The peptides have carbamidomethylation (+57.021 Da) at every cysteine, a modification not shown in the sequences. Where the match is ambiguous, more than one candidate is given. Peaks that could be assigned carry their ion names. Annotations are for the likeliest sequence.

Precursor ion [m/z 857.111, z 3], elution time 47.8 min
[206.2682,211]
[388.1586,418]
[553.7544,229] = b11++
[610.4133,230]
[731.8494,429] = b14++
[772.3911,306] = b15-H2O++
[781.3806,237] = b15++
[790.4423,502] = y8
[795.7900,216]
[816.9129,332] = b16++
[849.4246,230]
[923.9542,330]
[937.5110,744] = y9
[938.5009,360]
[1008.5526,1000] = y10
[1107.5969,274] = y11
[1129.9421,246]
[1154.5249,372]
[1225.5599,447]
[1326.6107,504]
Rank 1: VAGSAISHHMDIDKVAFTGSTLVGR
Confidence: 0.60
Alternatives: none close
Measured neutral mass: 2568.311 Da

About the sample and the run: Taxon: Aspergillus brasiliensis CBS 101740. Recorded for this sample: strain: CBS 101740; material: conidia; treatment: pulsed light; dose: 1.24 J/cm2. Cleaved with trypsin. Source instrument: Q Exactive HF.